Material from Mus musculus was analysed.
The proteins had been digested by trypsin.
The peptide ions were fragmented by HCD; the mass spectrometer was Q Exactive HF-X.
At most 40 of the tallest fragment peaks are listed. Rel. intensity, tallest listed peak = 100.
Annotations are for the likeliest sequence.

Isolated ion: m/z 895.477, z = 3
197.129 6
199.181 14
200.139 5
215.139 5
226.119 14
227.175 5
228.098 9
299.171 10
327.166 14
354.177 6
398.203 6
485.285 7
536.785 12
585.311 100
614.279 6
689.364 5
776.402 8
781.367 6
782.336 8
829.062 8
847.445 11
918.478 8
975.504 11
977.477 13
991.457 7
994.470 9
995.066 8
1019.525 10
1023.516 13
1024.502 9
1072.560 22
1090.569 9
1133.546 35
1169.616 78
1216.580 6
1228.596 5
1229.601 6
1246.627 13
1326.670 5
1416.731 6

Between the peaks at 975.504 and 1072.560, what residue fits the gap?
Gap of 97.056 observed, consistent with residue mass 97.053 for proline (P).

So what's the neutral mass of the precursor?
The neutral mass is 2683.409 Da, from (m/z − 1.00728) × 3.

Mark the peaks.
847.445: y7, 975.504: y9 +GA, 1072.560: y10 +P, 536.785: y10^2, 1169.616: y11 +P, 585.311: y11^2, 228.098: b2 +(ac)-AN, 327.166: b3 +V, 398.203: b4 +A, 614.279: b6 +DT, 1133.546: b10, 1246.627: b11 +I, 1416.731: b13 +LG, 1229.601: b11-NH3, 299.171: a3, 197.129: internal VP, 199.181: internal IL-CO, 226.119: internal PGA, 227.175: internal IL

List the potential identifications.
(ac)-ANVADTKLYDILGVPPGASENELKK - 99%

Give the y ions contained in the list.
y7, y9, y10 and y11.

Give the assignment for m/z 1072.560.
Ion y10 is the peak at m/z 1072.560: the last 10 residues (PGASENELKK), charge 1+.

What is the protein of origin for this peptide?
DnaJ homolog subfamily A member 2 (Dnaja2, Q9QYJ0), residues 2 to 26.

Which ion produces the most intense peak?
The signal at m/z 585.311 is annotated y11^2: the last 11 residues (PPGASENELKK), charge 2+.